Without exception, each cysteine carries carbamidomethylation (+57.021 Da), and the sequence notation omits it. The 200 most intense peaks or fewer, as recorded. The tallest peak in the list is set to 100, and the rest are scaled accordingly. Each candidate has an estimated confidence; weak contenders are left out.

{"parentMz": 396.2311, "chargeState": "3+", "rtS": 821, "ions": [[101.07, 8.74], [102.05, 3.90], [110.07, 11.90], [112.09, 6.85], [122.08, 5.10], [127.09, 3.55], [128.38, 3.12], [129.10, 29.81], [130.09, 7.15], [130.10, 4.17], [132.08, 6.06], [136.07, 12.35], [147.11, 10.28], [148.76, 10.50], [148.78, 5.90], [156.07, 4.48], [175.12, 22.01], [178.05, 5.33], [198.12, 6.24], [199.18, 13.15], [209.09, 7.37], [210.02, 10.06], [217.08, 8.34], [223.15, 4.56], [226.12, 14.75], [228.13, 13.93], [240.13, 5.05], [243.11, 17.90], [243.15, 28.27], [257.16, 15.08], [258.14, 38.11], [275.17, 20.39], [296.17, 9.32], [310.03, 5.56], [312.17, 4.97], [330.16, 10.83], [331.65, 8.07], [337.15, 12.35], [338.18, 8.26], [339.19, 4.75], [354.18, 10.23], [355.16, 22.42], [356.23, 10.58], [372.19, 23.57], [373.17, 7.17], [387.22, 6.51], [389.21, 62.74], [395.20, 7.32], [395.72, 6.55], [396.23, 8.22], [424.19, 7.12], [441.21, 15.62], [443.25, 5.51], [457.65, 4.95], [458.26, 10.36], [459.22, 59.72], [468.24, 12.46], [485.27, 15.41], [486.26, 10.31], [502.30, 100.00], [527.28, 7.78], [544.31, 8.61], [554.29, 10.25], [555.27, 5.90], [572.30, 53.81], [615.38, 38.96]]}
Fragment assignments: 101.07 [Q immonium], 102.05 [E immonium], 129.10 [y1-H2O], 130.09 [y1-NH3], 147.11 [y1], 217.08 [int SE], 226.12 [b2-NH3], 228.13 [int LN], 243.11 [int NQ], 243.15 [b2], 257.16 [y2-H2O], 258.14 [y2-NH3], 275.17 [y2], 312.17 [b3-H2O], 330.16 [int SEI], 372.19 [y3-NH3], 389.21 [y3], 441.21 [b4-H2O], 443.25 [int SEIL], 458.26 [int KSEI], 459.22 [b4], 485.27 [y4-NH3], 502.30 [y4], 544.31 [a5], 554.29 [b5-H2O], 555.27 [b5-NH3], 572.30 [b5], 615.38 [y5]
Candidate: NKSEILLNQK (confidence 99%)
Modified residues: none
Formula: C51H91N15O17
Calculated monoisotopic mass: 1185.6717 Da
Mass error: -0.2 ppm
Bonds covered: 7 of 9
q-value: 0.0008
Organism: Homo sapiens
Order not fixed by the main ion series: N1-K2, S3-E4

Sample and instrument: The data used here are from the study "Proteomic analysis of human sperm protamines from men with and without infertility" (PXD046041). This one is from Homo sapiens. Sample conditions: material: sperm; extract: acid-extracted protamines, gel bands of protamine 1 and 2. Protease used: trypsin. Instrument for these spectra: Orbitrap Fusion Lumos.